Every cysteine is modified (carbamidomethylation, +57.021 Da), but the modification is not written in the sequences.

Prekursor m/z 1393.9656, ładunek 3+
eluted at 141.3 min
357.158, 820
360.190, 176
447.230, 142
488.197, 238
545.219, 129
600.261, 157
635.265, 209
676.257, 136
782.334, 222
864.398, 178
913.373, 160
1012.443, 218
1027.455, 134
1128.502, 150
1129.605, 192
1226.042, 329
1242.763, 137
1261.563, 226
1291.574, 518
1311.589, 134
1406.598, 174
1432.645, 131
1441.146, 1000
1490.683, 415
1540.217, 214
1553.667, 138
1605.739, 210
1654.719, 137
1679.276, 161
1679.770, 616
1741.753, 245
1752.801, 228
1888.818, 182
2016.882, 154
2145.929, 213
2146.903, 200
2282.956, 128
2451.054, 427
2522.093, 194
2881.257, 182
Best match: GMPMQMFFMVVPYVAPAHEQFSTFDYTYSCGIGSGAR
Confidence: 0.90
Bond coverage: 22 of 36
Protein match: Larval serum protein 1 beta chain (Lsp1beta, P11996)
Stretches of unproven order: G1-Q5, P12-V14, P16-A17, S29-I32, G33-R37
Matched peaks: 357.158: int(PMQ), 360.190: int(VPY), 447.230: y5+, 488.197: int(MPMQ), 545.219: b5+, 635.265: int(PMQMF), 676.257: b6+, 782.334: int(PMQMFF), 864.398: y9+, 1027.455: y10+, 1128.502: y11+, 1226.042: y22++, 1261.563: y23++, 1291.574: y12+, 1406.598: y13+, 1432.645: y26-NH3++, 1441.146: y26++, 1490.683: y27++, 1540.217: y28++, 1553.667: y14+, 1605.739: y29++, 1654.719: y15+, 1679.276: y30++, 1679.770: y30++ isotope, 1741.753: y16+, 1752.801: y31++, 1888.818: y17+, 2016.882: y18+, 2145.929: y19+, 2282.956: y20+, 2451.054: y22+, 2522.093: y23+, 2881.257: y26+

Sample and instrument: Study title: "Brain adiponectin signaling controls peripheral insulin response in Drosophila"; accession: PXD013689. The material is from Drosophila melanogaster. Anti-Myc µMACS immunoprecipitation from whole larval lysate, SDS elution, trypsin digestion, nanoLC-MS/MS on EASY-nLC 1000 with Q Exactive Plus; Mascot/Proline identification, spectral-count quantification with an edgeR negative-binomial test. Recorded for this sample: material: whole larvae lysate; extract: anti-Myc immunoprecipitation. The proteins underwent trypsin digestion.